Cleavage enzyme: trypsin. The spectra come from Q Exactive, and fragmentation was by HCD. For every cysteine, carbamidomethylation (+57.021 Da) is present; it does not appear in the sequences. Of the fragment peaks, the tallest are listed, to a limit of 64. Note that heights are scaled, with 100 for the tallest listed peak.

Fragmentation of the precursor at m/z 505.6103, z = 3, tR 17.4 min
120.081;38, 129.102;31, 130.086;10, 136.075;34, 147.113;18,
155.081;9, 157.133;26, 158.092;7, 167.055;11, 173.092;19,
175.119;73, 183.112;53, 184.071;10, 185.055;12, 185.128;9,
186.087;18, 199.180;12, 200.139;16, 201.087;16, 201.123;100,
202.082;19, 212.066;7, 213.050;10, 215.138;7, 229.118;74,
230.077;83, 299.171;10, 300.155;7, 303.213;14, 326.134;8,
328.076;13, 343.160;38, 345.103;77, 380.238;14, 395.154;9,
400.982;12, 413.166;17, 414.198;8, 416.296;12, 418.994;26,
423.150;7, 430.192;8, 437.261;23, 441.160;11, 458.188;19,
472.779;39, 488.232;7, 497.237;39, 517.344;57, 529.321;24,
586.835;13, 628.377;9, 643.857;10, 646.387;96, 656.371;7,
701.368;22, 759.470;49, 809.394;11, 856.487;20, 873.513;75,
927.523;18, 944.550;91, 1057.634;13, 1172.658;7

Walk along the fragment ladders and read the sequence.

The neutral mass calculated from the precursor m/z 505.6103 and charge 3+ is 1513.809 Da.

From the C-terminus, the y series, with water plus one proton (19.018) as its origin:
y1 175.119: +156.101 = R
y2 303.213: +128.094 = K
y3 416.296: +113.083 = L/I
y4 517.344: +101.048 = T
y5 646.387: +129.043 = E
y6 759.470: +113.083 = L/I
y7 873.513: +114.043 = N
y8 944.550: +71.037 = A
y9 1057.634: +113.084 = L/I
y10 1172.658: +115.024 = D
Going from the last y ion to the whole peptide (MH+): 342.16 = unidentified residues

In the b series, reading runs from the N-terminus and begins at a proton (1.007):
b2 229.118: +228.111 = a mass that would fit D + L/I, or E + V, or M + P
b3 343.160: +114.042 = N
b4 458.188: +115.028 = D

These singly charged ions give only part of the sequence: {228.111}NDLANLETLKR. L is written for L/I.

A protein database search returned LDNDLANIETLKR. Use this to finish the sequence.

228.111 = LD (calculated 228.111)
Its calculated mass is 1513.810 Da, and the precursor gives 1513.809.

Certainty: very strong
Annotation:
157.133 LA-CO internal
158.092 y1-NH3
175.119 y1
185.128 LA internal
186.087 AN internal
200.139 y3-NH3 2+
201.123 a2
202.082 DN-CO internal
215.138 TL internal
229.118 b2
230.077 DN internal
299.171 LAN internal
300.155 DLA internal
303.213 y2
326.134 b3-NH3
343.160 b3
345.103 DND internal
380.238 y6 2+
414.198 NDLA internal
416.296 y3
430.192 a4
437.261 y7 2+
441.160 b4-NH3
458.188 b4
472.779 y8 2+
517.344 y4
529.321 y9 2+
586.835 y10 2+
628.377 y5-H2O
643.857 y11 2+
646.387 y5
701.368 y12 2+
759.470 y6
856.487 y7-NH3
873.513 y7
927.523 y8-NH3
944.550 y8
1057.634 y9
1172.658 y10